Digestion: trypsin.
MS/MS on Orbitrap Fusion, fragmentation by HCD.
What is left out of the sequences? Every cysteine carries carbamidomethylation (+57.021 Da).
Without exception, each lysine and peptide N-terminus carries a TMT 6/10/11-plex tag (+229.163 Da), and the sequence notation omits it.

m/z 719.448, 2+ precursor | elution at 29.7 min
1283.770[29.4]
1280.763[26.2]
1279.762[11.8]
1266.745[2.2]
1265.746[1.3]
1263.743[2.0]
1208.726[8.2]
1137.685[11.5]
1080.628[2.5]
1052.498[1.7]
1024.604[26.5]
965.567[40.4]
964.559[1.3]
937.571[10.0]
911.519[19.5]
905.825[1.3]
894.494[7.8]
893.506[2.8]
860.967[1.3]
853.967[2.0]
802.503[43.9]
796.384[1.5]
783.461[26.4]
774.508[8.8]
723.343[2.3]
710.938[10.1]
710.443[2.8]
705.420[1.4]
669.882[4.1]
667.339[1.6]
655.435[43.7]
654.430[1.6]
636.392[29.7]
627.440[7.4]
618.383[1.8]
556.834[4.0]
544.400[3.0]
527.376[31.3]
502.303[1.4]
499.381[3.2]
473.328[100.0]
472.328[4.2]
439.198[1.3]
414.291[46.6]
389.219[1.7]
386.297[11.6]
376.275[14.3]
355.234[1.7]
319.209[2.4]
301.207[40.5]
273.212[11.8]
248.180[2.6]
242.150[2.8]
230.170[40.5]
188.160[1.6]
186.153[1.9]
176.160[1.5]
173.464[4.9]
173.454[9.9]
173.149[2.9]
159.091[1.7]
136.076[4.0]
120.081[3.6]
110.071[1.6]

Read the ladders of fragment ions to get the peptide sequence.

At charge 2+, a precursor m/z of 719.448 gives a neutral mass of 1436.881 Da.

The y ladder begins at 19.018 (water plus a proton) and is read from the C-terminus:
y1 376.275: +357.257 = K(+229.16)
y2 473.328: +97.053 = P
y3 636.392: +163.064 = Y
y4 783.461: +147.069 = F
y5 911.519: +128.058 = Q
y6 1024.604: +113.085 = L/I
y7 1137.685: +113.081 = L/I
Subtract the last y ion from the whole peptide (MH+): 300.20 = A with the terminal +229.16

From the N-terminus, the b series, with one proton (1.007) as its origin:
b1 301.207: +300.200 = A with the terminal +229.16
b2 414.291: +113.084 = L/I
b3 527.376: +113.085 = L/I
b4 655.435: +128.059 = Q
b5 802.503: +147.068 = F
b6 965.567: +163.064 = Y
From the end of the b ladder to the whole peptide (MH+, less water): 454.31 = a gap consistent with K(+229.16) + P

The spectrum is assigned to AILQFYPK, calculated mass 1436.880 Da. Caveat: nothing in these steps tells L from I.

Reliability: almost certain, 99%
Fragment annotation: y1 376.275, y2 473.328, y3 636.392, y4 783.461, y5 911.519, y6 1024.604, y7 1137.685, b1 301.207, b2 414.291, b3 527.376, b4 655.435, b5 802.503, b6 965.567, y3-H2O 618.383, y5-NH3 894.494, a1 273.212, a2 386.297, a3 499.381, a4 627.440, a5 774.508, a6 937.571, precursor-H2O^2+ 710.443, precursor-NH3^2+ 710.938, int. LQ 242.150, int. ILQ 355.234, int. LQF 389.219, int. QFY 439.198, int. ILQF 502.303, immonium F 120.081, immonium Y 136.076, tag ion 230.170